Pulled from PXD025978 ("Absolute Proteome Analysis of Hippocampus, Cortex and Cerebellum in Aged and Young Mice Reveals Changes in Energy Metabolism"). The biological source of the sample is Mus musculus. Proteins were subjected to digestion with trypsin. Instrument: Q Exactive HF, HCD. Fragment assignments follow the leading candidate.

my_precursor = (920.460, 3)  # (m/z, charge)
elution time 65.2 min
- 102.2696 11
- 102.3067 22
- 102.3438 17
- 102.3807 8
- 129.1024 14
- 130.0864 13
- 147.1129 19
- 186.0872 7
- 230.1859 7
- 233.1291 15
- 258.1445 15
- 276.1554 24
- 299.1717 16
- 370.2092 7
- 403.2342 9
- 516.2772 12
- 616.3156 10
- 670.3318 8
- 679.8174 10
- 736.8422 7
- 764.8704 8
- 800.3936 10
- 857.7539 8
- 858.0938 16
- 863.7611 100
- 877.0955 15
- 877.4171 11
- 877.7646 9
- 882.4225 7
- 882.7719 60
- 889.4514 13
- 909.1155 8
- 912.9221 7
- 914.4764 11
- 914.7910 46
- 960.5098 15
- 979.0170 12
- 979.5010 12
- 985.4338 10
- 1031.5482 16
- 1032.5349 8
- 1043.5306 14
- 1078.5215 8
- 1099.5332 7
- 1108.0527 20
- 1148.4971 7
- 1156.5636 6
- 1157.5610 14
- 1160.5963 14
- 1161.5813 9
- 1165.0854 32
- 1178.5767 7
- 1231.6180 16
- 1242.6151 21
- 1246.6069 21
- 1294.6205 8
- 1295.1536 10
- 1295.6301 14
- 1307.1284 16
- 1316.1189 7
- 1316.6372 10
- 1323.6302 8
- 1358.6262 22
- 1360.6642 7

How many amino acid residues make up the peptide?
It has 24 residues.

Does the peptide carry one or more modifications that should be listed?
The answer is no.

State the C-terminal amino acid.
Lysine [K].

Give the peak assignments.
147.11 y1 +K, 276.16 y2 +E, 960.51 y8, 1031.55 y9 +A, 516.28 y9++, 1160.60 y10 +E, 1231.62 y11 +A, 616.32 y11++, 1360.66 y12 +E, 979.02 y17++, 1043.53 y18++ +E, 1108.05 y19++ +E, 1165.09 y20++ +N, 1246.61 y21++ +Y, 1295.15 y22++ +P, 863.76 y22+++, 1323.63 y23++ +G, 764.87 b13++, 800.39 b14++ +A, 1242.62 b22++, 1307.13 b23++ +E, 129.10 y1-H2O, 130.09 y1-NH3, 258.14 y2-H2O, 1099.53 y19-NH3++, 1156.56 y20-NH3++, 914.79 p-NH3+++

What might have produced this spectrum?
LGPYNEELRAQQEAEAAQRLSEEK (99%)